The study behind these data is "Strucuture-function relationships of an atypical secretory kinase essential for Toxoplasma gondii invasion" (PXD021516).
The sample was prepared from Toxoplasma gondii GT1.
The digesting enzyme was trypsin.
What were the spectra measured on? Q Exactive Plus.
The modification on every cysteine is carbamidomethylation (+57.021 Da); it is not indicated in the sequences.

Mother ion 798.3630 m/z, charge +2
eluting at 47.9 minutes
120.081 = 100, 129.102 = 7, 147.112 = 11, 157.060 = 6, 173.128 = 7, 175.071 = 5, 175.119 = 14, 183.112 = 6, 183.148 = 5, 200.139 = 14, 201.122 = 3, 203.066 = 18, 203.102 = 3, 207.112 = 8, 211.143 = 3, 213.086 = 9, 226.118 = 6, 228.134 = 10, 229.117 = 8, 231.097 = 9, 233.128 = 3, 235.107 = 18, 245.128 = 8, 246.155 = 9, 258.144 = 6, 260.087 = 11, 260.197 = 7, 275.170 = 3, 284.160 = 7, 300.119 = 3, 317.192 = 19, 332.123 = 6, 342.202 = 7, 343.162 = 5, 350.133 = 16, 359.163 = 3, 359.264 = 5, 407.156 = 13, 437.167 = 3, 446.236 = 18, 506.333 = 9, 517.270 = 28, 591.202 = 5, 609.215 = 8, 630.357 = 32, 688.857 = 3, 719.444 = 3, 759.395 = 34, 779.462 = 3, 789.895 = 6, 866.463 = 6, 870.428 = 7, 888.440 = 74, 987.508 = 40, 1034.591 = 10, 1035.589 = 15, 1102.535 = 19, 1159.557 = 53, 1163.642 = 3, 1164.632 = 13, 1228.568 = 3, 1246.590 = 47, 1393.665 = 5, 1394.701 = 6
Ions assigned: 120.081 is Imm-F; 175.071 is a2; 175.119 is y1; 201.122 is VE-CO internal; 203.066 is b2; 207.112 is FS-CO internal; 229.117 is VE internal; 235.107 is FS internal; 246.155 is y2; 260.087 is SGD internal; 317.192 is y3; 332.123 is b3-H2O; 343.162 is AEAA internal; 350.133 is b3; 407.156 is DFSG internal; 437.167 is b4; 446.236 is y4; 517.270 is y5; 591.202 is b6-H2O; 609.215 is b6; 630.357 is y6; 759.395 is y7; 870.428 is y8-H2O; 888.440 is y8; 987.508 is y9; 1102.535 is y10; 1159.557 is y11; 1228.568 is y12-H2O; 1246.590 is y12; 1393.665 is y13
Hits:
1. SDFSGDVEELAEAAR | secure, 99%
Mods: none; Elemental formula: C66H102N18O28; Monoisotopic mass: 1594.7111 Da; Precursor error: +0.2 ppm; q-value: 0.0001; Stretches of unproven order: S1-D2